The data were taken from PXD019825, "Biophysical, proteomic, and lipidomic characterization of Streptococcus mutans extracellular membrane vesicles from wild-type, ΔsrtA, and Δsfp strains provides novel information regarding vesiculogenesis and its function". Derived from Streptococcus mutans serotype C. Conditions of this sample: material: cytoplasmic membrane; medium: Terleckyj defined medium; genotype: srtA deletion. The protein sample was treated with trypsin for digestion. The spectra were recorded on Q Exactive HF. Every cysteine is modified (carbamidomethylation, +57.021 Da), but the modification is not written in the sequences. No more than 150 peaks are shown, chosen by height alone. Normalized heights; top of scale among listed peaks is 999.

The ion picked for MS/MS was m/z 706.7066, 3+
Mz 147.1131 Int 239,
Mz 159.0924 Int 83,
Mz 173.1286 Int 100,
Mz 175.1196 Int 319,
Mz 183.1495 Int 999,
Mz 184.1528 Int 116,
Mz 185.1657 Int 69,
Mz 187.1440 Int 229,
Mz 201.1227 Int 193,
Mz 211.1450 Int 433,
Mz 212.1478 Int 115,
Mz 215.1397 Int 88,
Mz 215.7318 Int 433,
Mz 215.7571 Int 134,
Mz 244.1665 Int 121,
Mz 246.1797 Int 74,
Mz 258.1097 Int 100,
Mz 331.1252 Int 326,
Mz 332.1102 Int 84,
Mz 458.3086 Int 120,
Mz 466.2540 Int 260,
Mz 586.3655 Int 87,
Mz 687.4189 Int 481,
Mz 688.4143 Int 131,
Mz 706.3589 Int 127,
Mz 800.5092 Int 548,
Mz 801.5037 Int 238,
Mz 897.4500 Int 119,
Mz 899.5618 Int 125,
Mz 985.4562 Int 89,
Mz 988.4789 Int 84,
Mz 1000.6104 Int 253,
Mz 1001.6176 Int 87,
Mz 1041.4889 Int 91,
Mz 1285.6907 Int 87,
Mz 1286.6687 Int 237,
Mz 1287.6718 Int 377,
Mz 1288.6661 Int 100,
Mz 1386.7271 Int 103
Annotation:
- y1 +R, 175.1196
- y4 +AIV, 458.3086
- y5 +Q, 586.3655
- y6 +T, 687.4189
- y7 +L, 800.5092
- y8 +V, 899.5618
- y9 +T, 1000.6104
- b3 +TND, 331.1252
- y9 iso1, 1001.6176
Candidates, best first:
1) TNDIAGDGTTTATVLTQAIVR - probable
Formula: C88H152N26O34 | Theoretical neutral mass: 2117.0964 Da | Error: +0.7 ppm | Matched intensity: 29% | Backbone bonds with an ion: 8 of 20 | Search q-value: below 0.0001 | Protein: Chaperonin GroEL (groEL, Q8CWW6) | Position in protein: 80-100 | Residues the ladder does not order: T1-D3, I4-A12, A18-V20